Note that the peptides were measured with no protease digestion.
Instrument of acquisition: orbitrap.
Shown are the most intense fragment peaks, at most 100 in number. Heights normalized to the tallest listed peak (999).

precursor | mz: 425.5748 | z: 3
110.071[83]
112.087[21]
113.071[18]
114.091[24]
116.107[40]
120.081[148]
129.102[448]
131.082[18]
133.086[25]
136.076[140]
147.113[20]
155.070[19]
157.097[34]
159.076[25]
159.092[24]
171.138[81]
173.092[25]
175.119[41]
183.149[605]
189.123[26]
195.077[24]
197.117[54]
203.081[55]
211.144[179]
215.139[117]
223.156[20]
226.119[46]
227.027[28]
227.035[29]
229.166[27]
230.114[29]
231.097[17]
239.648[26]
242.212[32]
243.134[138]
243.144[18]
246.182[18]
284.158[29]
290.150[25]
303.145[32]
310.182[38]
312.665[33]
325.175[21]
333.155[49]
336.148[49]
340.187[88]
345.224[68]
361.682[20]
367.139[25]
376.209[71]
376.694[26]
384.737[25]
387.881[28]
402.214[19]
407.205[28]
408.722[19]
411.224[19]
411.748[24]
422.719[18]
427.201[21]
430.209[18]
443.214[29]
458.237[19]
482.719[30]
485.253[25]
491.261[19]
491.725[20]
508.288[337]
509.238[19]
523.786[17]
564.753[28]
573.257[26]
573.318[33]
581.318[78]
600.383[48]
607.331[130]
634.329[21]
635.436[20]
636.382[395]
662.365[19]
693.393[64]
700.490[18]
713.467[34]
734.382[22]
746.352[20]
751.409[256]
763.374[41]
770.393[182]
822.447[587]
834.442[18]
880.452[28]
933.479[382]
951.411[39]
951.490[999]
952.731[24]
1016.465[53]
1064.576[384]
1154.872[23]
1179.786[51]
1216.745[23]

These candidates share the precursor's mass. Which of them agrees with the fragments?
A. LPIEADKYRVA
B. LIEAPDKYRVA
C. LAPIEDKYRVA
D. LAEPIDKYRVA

Result: A, LPIEADKYRVA. Count of matched b and y ions: 11 for A, 7 for B, 8 for C and 8 for D.

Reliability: secure, 99%
Matched peaks: 951.490 [y8] | 183.149 [a2] | 822.447 [y7] | 636.382 [y5] | 1064.576 [y9] | 933.479 [y8-18] | 508.288 [y4] | 751.409 [y6] | 211.144 [b2] | 136.076 [Y immonium] | 243.134 [IE internal] | 215.139 [IE-28 internal] | 340.187 [PIE internal] | 581.318 [y10^2] | 376.209 [y6^2] | 345.224 [y3] | 310.182 [y5-17^2] | 387.881 [y10^3] | 189.123 [y2] | 734.382 [y6-17] | 112.087 [R-17 immonium] | 411.224 [PIEA internal] | 491.261 [y4-17] | 523.786 [y9-18^2]